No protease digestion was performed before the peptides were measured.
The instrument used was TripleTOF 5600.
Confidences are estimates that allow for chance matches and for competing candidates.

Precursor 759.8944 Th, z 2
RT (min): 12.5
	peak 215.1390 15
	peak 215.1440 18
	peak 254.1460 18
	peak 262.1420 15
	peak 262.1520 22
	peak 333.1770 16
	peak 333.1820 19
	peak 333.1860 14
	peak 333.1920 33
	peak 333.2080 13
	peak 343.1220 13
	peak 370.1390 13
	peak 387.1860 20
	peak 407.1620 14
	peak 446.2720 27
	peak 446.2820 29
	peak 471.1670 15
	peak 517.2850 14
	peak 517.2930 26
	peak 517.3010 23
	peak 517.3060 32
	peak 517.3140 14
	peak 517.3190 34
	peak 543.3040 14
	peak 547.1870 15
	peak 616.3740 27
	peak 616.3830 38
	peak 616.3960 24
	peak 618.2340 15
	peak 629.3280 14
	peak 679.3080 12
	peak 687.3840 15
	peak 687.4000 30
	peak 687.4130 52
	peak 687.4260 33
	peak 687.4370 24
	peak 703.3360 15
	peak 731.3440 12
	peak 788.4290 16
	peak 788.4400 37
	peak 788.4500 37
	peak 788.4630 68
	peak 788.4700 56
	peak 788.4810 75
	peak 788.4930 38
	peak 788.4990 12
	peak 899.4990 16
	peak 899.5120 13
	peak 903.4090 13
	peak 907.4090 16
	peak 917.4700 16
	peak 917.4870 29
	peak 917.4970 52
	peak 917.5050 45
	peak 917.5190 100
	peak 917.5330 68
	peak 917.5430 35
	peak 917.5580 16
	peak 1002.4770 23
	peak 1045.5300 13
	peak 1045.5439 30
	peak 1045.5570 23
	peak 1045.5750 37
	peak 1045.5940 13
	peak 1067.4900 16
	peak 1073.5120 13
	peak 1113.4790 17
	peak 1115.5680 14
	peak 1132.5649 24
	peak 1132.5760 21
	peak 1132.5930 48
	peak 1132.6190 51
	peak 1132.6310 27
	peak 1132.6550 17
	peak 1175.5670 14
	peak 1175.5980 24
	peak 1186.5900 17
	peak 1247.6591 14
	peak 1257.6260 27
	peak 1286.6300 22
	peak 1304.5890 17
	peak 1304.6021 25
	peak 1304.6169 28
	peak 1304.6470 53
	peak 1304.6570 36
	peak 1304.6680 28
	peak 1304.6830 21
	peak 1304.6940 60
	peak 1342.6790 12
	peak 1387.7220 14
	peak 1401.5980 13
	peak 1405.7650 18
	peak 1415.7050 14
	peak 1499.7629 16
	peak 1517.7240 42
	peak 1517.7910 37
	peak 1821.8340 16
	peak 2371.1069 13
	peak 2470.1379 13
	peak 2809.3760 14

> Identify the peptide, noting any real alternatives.
1. ITGDSQETAVAIASR (0.99)

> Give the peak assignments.
215.1390 [b(2)], 254.1460 [b(3)-18], 262.1520 [y(2)], 333.1860 [y(3)], 387.1860 [b(4)], 446.2720 [y(4)], 517.3060 [y(5)], 616.3740 [y(6)], 687.4130 [y(7)], 703.3360 [y(14)^2+], 788.4630 [y(8)], 899.4990 [y(9)-18], 903.4090 [b(9)], 917.5050 [y(9)], 1002.4770 [b(10)], 1045.5300 [a(11)], 1045.5570 [y(10)], 1073.5120 [b(11)], 1115.5680 [y(11)-17], 1132.5930 [y(11)], 1186.5900 [b(12)], 1257.6260 [b(13)], 1286.6300 [y(13)-18], 1304.6470 [y(13)]